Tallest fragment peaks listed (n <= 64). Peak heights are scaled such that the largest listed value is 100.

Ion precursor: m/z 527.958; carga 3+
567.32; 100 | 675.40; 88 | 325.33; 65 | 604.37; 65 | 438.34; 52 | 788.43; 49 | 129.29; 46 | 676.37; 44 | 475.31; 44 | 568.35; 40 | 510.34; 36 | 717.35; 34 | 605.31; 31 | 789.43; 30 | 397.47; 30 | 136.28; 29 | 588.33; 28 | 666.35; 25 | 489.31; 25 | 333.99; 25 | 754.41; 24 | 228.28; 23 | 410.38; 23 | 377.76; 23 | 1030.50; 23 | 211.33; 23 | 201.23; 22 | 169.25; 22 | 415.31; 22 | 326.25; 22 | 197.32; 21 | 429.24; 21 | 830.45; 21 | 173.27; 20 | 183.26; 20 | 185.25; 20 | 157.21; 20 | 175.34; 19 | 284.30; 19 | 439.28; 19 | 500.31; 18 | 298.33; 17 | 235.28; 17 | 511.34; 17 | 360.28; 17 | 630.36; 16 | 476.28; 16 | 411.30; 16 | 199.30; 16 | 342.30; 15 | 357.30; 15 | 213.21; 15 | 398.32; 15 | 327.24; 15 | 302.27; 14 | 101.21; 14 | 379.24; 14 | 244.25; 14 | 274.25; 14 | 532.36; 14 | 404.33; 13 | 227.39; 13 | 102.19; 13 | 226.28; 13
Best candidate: [+26.0157]-IANLEVQLAEAQTR
Reliability: 90%
Could also be: none found
Mods: an acetaldehyde adduct on the N-terminus
Theoretical neutral mass: 1580.8522 Da
Share of listed intensity explained: 43%
Bond coverage: 10 of 13
Explained peaks: [(567.32, "b5"), (675.40, "y6"), (325.33, "b3"), (604.37, "y5"), (438.34, "b4"), (788.43, "y7"), (676.37, "y6 iso1"), (475.31, "y4"), (568.35, "b5 iso1"), (605.31, "y5 iso1"), (789.43, "y7 iso1"), (666.35, "b6"), (211.33, "b2"), (183.26, "a2"), (439.28, "b4 iso1"), (476.28, "y4 iso1"), (404.33, "y3")]

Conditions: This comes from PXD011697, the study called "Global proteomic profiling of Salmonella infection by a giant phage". Species sampled: Salmonella phage SPN3US. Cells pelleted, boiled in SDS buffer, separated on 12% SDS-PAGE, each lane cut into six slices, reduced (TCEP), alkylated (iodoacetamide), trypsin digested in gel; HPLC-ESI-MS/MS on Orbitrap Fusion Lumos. The sample: material: cells; medium: M9CA medium with glucose. Proteins were digested with trypsin. Run on Orbitrap Fusion Lumos. Fragment masses are of low resolution, good to about 0.5 m/z.